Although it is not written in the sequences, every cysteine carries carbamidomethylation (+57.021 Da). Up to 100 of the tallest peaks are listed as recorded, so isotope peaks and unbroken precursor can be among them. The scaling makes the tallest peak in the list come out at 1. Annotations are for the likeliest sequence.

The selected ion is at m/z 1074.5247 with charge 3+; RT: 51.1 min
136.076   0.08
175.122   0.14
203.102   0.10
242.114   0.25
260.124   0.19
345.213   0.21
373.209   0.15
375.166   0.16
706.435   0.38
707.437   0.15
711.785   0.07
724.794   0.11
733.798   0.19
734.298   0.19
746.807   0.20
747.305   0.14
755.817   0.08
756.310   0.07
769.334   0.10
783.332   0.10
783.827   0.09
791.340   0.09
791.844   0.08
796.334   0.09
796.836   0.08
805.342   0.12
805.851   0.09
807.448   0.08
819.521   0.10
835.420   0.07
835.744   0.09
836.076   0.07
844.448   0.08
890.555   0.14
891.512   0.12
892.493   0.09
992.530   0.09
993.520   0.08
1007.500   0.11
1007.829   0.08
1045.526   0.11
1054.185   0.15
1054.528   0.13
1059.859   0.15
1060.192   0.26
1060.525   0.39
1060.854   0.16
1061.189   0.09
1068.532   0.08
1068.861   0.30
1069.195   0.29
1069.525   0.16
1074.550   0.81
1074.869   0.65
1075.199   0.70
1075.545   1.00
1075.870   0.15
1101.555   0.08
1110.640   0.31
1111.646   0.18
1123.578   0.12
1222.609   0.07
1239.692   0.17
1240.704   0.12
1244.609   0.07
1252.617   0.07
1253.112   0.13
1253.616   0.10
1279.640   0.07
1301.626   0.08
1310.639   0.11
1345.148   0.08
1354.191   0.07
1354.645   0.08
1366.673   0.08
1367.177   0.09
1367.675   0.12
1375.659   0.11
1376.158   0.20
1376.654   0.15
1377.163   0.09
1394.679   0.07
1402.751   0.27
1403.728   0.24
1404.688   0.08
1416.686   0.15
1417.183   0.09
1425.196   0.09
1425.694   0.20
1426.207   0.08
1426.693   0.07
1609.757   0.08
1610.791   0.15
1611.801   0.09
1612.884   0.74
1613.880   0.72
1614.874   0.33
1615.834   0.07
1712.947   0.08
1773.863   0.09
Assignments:
175.122: y1 +R
706.435: y6
819.521: y7 +L
890.555: y8 +A
1110.640: y10 +GY
1239.692: y11 +E
1402.751: y12 +Y
1612.884: y14 +PI
1252.617: y23^2+
1375.659: y25^2+ +MD
1425.196: y26^2+ +V
203.102: b2 +TT
260.124: b3 +G
373.209: b4 +I
755.817: b15^2+
805.342: b16^2+ +V
345.213: y6-NH3^2+
1301.626: y24-NH3^2+
1416.686: y26-NH3^2+
242.114: b3-H2O
746.807: b15-H2O^2+
796.334: b16-H2O^2+
1068.532: parent-H2O^3+
1068.861: parent-NH3^3+
136.076: immonium Y
707.437: y6 isotope
747.305: b15-H2O^2+ isotope
796.836: b16-H2O^2+ isotope
1069.195: parent-NH3^3+ isotope
1069.525: parent-NH3^3+ 2nd isotope
1111.646: y10 isotope
1240.704: y11 isotope
1253.112: y23^2+ isotope
1253.616: y23^2+ 2nd isotope
1376.158: y25^2+ isotope
1376.654: y25^2+ 2nd isotope
1377.163: y25^2+ 3rd isotope
1417.183: y26-NH3^2+ isotope
1425.694: y26^2+ isotope
1426.207: y26^2+ 2nd isotope
1613.880: y14 isotope
1614.874: y14 2nd isotope
Possible identities:
* TTGIVMDSGDGVTHTVPIYEGYALPHAILR with a calcium ion in place of two protons (+37.947 Da); the site is not settled - 90%
Precursor neutral mass: 3220.552 Da

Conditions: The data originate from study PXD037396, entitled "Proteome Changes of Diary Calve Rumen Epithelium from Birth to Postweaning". Source organism: Bos taurus. Sample conditions: strain: Holstein; material: rumen epithelium. Digestion protease: trypsin. Measured on Q Exactive HF (HCD).